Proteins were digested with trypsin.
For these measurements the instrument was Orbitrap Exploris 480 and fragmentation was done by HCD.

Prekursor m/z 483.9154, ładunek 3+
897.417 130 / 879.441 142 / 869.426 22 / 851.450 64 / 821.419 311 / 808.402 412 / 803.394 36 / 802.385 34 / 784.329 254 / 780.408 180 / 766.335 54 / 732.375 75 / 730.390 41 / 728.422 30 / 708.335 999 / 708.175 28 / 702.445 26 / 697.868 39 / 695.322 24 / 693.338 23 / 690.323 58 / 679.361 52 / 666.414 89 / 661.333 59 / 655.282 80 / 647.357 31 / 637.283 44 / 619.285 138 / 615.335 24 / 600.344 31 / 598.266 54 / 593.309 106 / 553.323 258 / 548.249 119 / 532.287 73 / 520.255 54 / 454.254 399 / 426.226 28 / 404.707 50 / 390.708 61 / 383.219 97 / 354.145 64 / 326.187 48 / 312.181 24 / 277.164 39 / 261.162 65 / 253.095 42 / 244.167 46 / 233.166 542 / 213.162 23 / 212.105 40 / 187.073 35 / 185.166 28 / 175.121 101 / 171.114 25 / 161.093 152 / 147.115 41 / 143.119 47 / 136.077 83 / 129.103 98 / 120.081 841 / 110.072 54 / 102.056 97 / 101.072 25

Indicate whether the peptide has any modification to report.
Negative.

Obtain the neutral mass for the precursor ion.
A neutral mass of 1448.724 Da follows from (m/z − 1.00728) × 3.

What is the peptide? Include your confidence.
#1 HDTPFGELVAAHR	99%

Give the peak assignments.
[(175.121, "y1+ +R"), (312.181, "y2+ +H"), (383.219, "y3+ +A"), (454.254, "y4+ +A"), (553.323, "y5+ +V"), (277.164, "y5++"), (666.414, "y6+ +L"), (253.095, "b2+ +HD"), (354.145, "b3+ +T"), (598.266, "b5+ +PF"), (655.282, "b6+ +G"), (784.329, "b7+ +E"), (897.417, "b8+ +L"), (637.283, "b6-H2O+"), (766.335, "b7-H2O+"), (869.426, "a8+"), (102.056, "immonium E"), (110.072, "immonium H"), (120.081, "immonium F")]
Probably mixed in: FIDRFEAA, 2+, precursor 484.75. Ions: y2+ 161.093, b2+ 261.162, y5+ 593.309, b5+ 679.361, y6+ 708.335, b6+ 808.402, y7+ 821.419, b7+ 879.441